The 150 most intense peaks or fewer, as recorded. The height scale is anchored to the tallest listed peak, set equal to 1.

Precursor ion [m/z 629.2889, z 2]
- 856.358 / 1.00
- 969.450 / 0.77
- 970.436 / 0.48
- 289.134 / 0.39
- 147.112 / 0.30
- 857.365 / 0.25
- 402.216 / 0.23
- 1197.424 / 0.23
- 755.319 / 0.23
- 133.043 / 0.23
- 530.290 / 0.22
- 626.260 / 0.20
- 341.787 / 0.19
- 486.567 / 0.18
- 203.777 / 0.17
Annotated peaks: 626.26 y5; 755.32 y6; 856.36 y7; 969.45 y8; 289.13 b2; 402.22 b3; 133.04 a1; 857.37 y7 iso1
Putative IDs:
1. C(+57.02)KLTEGC(+57.02)SFR: probable, 90%
Error: -0.7 ppm
Bond coverage: 4 of 9
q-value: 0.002
Neutral mass: 1256.563 Da
Order taken from the database: C1-K2, G6-R10

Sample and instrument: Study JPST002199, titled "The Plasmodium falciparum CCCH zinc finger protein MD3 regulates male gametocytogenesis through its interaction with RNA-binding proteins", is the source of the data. Experimental condition: organism: Plasmodium falciparum. Protease for the digest: trypsin. MS/MS fragmentation: HCD.